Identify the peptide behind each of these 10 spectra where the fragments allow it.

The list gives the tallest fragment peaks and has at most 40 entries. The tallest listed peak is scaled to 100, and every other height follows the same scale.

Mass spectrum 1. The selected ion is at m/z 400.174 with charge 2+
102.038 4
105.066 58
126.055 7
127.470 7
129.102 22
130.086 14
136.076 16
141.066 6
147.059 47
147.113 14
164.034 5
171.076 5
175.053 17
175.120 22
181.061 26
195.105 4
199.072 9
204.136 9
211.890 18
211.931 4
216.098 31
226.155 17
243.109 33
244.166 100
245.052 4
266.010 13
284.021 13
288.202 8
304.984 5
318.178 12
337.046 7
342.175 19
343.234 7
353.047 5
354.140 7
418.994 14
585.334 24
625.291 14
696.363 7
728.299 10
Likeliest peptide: C[+71.0371]GSYNGK
Confidence: likely
Annotated peaks: 129.102 -> y1-H2O, 130.086 -> y1-NH3, 136.076 -> imm. Y, 147.059 -> a1, 147.113 -> y1, 204.136 -> y2, 318.178 -> y3, 625.291 -> y6

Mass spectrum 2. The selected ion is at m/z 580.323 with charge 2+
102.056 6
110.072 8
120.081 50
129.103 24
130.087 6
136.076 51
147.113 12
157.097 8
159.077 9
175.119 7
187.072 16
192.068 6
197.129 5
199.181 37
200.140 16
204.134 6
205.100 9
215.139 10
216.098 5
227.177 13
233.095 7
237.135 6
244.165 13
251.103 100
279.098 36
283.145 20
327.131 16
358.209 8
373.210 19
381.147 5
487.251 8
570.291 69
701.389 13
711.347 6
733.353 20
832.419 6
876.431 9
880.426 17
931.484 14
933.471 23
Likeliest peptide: unidentified

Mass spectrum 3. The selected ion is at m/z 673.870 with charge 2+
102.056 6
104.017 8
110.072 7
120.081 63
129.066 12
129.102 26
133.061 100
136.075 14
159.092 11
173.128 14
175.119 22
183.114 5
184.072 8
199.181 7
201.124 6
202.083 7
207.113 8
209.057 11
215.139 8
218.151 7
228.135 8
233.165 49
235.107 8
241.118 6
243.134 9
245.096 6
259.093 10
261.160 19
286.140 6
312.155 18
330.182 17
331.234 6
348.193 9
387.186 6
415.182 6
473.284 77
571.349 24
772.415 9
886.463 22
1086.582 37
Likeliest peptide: IFSLNSNPE(me)LAK
Confidence: very likely
Annotated peaks: 120.081 -> imm. F, 129.102 -> y1-H2O, 201.124 -> y2-NH3, 218.151 -> y2, 233.165 -> a2, 261.160 -> b2, 330.182 -> b3-H2O, 331.234 -> y3, 348.193 -> b3, 571.349 -> y5, 772.415 -> y7, 886.463 -> y8, 1086.582 -> y10

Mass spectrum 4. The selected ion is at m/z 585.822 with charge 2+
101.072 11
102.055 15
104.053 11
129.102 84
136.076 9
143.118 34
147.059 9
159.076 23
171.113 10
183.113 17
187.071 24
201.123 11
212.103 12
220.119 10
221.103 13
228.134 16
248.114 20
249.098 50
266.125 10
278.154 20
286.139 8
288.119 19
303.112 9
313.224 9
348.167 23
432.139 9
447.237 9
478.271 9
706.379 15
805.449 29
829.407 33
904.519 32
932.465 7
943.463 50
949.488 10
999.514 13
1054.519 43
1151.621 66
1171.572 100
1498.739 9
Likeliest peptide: QHVVLDTVMK selected as M+1
Confidence: near certain
Annotated peaks: 101.072 -> a1, 104.053 -> imm. M, 129.102 -> y1-H2O, 248.114 -> b2-H2O, 249.098 -> b2-NH3, 266.125 -> b2, 278.154 -> y2, 348.167 -> b3-NH3, 447.237 -> b4-NH3, 478.271 -> y4, 706.379 -> y6, 805.449 -> y7, 904.519 -> y8

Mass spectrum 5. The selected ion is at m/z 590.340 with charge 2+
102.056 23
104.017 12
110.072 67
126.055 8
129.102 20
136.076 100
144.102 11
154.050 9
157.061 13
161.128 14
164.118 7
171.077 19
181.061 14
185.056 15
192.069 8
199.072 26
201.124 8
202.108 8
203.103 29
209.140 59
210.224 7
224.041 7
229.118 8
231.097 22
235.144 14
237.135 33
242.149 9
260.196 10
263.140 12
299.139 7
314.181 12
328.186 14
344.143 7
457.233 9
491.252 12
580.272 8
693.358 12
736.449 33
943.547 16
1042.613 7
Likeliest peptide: unknown

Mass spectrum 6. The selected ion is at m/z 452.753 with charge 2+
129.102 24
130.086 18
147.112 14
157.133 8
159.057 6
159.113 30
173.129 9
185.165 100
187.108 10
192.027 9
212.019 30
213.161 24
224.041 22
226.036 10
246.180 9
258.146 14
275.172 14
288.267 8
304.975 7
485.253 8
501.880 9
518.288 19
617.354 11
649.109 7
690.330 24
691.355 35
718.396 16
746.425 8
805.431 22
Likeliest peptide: VSTVE(me)EVK
Confidence: toss-up
Not ruled out: VSTVEE(me)VK [toss-up]
Annotated peaks (first sequence): 129.102 -> y1-H2O, 130.086 -> y1-NH3, 147.112 -> y1, 159.113 -> a2, 187.108 -> b2, 246.180 -> y2, 518.288 -> y4, 617.354 -> y5, 718.396 -> y6, 805.431 -> y7

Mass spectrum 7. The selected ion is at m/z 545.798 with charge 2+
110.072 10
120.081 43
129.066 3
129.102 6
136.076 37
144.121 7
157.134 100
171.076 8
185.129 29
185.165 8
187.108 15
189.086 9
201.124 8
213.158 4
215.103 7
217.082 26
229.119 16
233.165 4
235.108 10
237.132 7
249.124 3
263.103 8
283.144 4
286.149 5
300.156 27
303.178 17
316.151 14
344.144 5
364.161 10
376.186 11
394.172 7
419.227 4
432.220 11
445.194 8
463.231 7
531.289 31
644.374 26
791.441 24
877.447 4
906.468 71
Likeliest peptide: AIDFLVENR(me)
Confidence: likely
Not ruled out: AIDFLVE(me)NR [long shot]
Annotated peaks (first sequence): 120.081 -> imm. F, 157.134 -> a2, 185.129 -> b2, 185.165 -> int LV-CO, 201.124 -> int ID-CO, 213.158 -> int LV, 229.119 -> int ID, 235.108 -> int DF-CO, 263.103 -> int DF, 286.149 -> y2-NH3, 300.156 -> b3, 303.178 -> y2, 376.186 -> int IDF, 432.220 -> y3, 531.289 -> y4, 644.374 -> y5, 791.441 -> y6, 906.468 -> y7

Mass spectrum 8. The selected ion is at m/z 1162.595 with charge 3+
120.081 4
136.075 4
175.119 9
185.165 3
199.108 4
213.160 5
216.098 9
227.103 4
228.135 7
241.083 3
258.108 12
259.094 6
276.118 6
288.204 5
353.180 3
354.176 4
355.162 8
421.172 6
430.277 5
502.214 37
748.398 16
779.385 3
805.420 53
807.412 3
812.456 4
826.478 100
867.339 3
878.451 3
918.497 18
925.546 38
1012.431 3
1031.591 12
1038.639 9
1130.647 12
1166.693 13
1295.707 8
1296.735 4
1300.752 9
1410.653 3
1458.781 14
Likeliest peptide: no reliable match

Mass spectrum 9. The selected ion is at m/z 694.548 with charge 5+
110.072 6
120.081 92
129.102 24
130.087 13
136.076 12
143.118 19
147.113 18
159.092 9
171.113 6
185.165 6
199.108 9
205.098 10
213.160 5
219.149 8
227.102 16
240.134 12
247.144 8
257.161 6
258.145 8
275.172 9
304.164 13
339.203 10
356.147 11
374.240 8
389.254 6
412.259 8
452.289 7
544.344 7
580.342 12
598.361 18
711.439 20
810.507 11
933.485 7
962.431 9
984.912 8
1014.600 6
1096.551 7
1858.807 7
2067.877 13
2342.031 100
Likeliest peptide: LGIQSVIVFGIPEEKDDC[+71.0371]GTQ[+0.9840]AYHDHGIVQK
Confidence: likely
Annotated peaks: 110.072 -> imm. H, 120.081 -> imm. F, 129.102 -> y1-H2O, 130.087 -> y1-NH3, 136.076 -> imm. Y, 143.118 -> a2, 147.113 -> y1, 171.113 -> b2, 185.165 -> int VI-CO, 199.108 -> int PE-CO, 205.098 -> int FG, 213.160 -> int VI, 219.149 -> int VF-CO, 227.102 -> int PE, 247.144 -> int VF, 257.161 -> y2-H2O, 258.145 -> y2-NH3, 275.172 -> y2, 304.164 -> int VFG, 356.147 -> int PEE, 374.240 -> y3, 412.259 -> b4, 544.344 -> y5, 580.342 -> b6-H2O, 598.361 -> b6, 711.439 -> b7, 810.507 -> b8, 933.485 -> y8, 1014.600 -> b10, 1096.551 -> y9, 1858.807 -> y16, 2342.031 -> y20

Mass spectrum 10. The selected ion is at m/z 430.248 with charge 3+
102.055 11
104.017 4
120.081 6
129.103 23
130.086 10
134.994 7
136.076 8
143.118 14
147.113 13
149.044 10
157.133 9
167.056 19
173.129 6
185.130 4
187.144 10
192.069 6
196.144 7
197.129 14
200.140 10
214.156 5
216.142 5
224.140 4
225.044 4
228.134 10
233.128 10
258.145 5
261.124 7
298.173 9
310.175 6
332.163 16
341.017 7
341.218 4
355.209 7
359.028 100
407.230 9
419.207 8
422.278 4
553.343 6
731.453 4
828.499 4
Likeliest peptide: PYSLPPVKPYK
Confidence: near certain
Annotated peaks: 129.103 -> y1-H2O, 130.086 -> y1-NH3, 136.076 -> imm. Y, 147.113 -> y1, 233.128 -> a2, 261.124 -> b2, 310.175 -> y2, 407.230 -> y3, 731.453 -> y6, 828.499 -> y7

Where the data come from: Organism(s): Bacillus subtilis subsp. subtilis str. 168. The protease here was trypsin. Instrument used: Q Exactive.